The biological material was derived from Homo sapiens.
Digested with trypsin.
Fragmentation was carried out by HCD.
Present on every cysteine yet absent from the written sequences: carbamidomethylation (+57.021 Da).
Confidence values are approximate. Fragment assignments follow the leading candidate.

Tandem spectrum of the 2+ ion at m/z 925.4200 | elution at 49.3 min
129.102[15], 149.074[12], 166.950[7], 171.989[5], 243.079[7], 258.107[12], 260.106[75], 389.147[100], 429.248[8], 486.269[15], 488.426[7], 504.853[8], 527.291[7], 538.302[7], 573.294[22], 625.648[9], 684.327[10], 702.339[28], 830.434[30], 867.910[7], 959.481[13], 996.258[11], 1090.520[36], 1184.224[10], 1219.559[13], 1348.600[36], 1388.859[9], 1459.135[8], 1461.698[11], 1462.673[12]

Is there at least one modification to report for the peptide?
No modifications to list.

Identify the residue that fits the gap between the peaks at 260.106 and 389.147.
The gap equals 129.041 and corresponds to glutamate (E), which has a residue mass of 129.043.

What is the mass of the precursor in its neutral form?
A neutral mass of 1848.825 Da follows from (m/z − 1.00728) × 2.

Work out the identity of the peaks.
429.25 y4, 486.27 y5 +G, 573.29 y6 +S, 702.34 y7 +E, 830.43 y8 +K, 959.48 y9 +E, 1090.52 y10 +M, 1219.56 y11 +E, 1348.60 y12 +E, 1461.70 y13 +I, 260.11 b2 +MQ, 389.15 b3 +E, 129.10 y1-H2O, 684.33 y7-H2O, 243.08 b2-NH3, 258.11 QE internal

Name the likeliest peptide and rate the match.
MQEIEEMEKESGPGQK
Confidence: very high, 99%

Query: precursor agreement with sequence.
The m/z calculates to 925.4190, so the error is +1.1 ppm.